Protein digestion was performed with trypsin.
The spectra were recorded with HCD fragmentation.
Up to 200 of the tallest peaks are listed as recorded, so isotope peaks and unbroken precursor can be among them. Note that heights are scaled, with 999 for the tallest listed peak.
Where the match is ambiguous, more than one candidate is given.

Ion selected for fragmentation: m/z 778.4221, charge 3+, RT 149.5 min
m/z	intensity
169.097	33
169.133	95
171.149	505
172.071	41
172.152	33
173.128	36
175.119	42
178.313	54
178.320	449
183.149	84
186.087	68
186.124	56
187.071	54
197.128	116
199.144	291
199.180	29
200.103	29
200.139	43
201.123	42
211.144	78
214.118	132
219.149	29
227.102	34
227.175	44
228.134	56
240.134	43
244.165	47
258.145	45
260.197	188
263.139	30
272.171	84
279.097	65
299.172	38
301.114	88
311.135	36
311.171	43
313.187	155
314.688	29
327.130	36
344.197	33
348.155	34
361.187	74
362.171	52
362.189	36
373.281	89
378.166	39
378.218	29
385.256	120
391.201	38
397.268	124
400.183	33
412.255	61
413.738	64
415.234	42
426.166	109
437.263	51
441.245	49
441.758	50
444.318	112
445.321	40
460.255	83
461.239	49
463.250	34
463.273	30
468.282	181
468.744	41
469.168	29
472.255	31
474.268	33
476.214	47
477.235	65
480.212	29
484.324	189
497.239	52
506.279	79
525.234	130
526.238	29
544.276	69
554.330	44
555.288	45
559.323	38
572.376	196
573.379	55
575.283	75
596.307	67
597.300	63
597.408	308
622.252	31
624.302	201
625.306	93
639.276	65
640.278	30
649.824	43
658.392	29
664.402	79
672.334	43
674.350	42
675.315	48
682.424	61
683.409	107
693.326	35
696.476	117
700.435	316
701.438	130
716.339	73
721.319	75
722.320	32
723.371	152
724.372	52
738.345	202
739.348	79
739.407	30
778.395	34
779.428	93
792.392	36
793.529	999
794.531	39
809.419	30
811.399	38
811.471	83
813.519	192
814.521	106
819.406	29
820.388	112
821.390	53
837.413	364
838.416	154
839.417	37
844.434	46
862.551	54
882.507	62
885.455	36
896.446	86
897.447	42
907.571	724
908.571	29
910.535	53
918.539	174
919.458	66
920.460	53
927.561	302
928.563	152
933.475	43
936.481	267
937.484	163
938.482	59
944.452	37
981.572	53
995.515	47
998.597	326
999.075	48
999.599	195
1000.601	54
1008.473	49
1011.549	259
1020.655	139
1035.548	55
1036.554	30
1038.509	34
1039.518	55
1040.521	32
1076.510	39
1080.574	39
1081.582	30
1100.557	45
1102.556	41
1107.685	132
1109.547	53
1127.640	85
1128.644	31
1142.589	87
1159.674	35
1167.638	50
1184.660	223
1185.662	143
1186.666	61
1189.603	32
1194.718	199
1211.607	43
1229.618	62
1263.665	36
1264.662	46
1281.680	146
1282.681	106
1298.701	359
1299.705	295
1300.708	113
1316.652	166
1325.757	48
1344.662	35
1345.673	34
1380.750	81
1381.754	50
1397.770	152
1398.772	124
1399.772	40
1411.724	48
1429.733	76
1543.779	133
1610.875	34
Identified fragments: 260.197 -> y2; 373.281 -> y3; 444.318 -> y4; 572.376 -> y5; 700.435 -> y6; 813.519 -> y7; 927.561 -> y8; 998.597 -> y9; 1127.640 -> y10; 1184.660 -> y11; 1298.701 -> y12; 1397.770 -> y13; 1610.875 -> y15; 199.144 -> b2; 477.235 -> b4; 624.302 -> b5; 723.371 -> b6; 837.413 -> b7; 936.481 -> b8; 1035.548 -> b9; 683.409 -> y6-17; 910.535 -> y8-17; 981.572 -> y9-17; 1167.638 -> y11-17; 1281.680 -> y12-17; 1380.750 -> y13-17; 344.197 -> b3-18; 819.406 -> b7-18; 820.388 -> b7-17; 919.458 -> b8-17; 171.149 -> a2; 596.307 -> a5; 809.419 -> a7; 299.172 -> internal-ANL; 301.114 -> internal-NGE; 313.187 -> internal-VNV; 361.187 -> internal-FVN; 362.171 -> internal-DFV; 378.166 -> internal-VYD; 400.183 -> internal-VNGE; 412.255 -> internal-VNVV; 426.166 -> internal-YDF; 441.245 -> internal-LQQA; 460.255 -> internal-FVNV; 476.214 -> internal-DFVN; 525.234 -> internal-VYDF; 172.152 -> a2 13C; 362.189 -> internal-FVN 13C; 445.321 -> y4 13C; 526.238 -> internal-VYDF 13C; 573.379 -> y5 13C; 625.306 -> b5 13C; 701.438 -> y6 13C; 724.372 -> b6 13C; 814.521 -> y7 13C; 821.390 -> b7-17 13C; 838.416 -> b7 13C; 839.417 -> b7 13C2; 920.460 -> b8-17 13C; 928.563 -> y8 13C; 937.484 -> b8 13C; 938.482 -> b8 13C2; 999.599 -> y9 13C; 1000.601 -> y9 13C2; 1036.554 -> b9 13C; 1128.644 -> y10 13C; 1185.662 -> y11 13C; 1186.666 -> y11 13C2; 1282.681 -> y12-17 13C; 1299.705 -> y12 13C; 1300.708 -> y12 13C2; 1381.754 -> y13-17 13C; 1398.772 -> y13 13C; 1399.772 -> y13 13C2
Possible peptides:
1) VVYDFVNVVNGEANLQQALIK | almost certain
Modifications: none | Elemental formula: C106H169N27O32 | Calculated mass: 2332.2427 Da | Error: +0.8 ppm | Matched intensity: 47% | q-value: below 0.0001 | Observed mass: 2332.244 Da | Order taken from the database: Y3-D4, I20-K21